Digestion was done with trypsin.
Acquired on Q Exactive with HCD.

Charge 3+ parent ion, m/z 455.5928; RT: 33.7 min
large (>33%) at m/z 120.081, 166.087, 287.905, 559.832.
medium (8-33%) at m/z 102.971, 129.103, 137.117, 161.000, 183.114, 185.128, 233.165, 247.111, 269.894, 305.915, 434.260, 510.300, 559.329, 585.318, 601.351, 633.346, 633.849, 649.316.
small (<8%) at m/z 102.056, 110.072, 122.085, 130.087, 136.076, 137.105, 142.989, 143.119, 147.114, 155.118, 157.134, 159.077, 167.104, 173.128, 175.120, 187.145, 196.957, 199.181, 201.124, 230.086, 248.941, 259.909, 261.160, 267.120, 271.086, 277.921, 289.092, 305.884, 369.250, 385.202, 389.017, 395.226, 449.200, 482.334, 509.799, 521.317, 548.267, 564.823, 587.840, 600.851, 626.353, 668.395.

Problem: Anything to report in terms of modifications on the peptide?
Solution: Yes, this peptide has oxidation on M2, a heavy SILAC label on R6 and a heavy SILAC label on R12.

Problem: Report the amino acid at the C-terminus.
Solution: Arginine (R)

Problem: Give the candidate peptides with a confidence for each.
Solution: VM[Oxidation]VANR[Label:13C(6)15N(4)]GEIAIR[Label:13C(6)15N(4)] (confidence 99%)

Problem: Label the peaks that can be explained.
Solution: y1 = 185.13, y3 = 369.25, y4 = 482.33, y6 = 668.40, y9(2+) = 510.30, y10(2+) = 559.83, y11(2+) = 633.35, b2 = 247.11, y11-64(2+) = 601.35, b2-64 = 183.11, p-64(3+) = 434.26, imm E = 102.06, y11(2+) M+1 = 633.85

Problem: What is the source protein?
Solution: Pyruvate carboxylase, mitochondrial (PC, P11498, Homo sapiens), residues 40 to 51.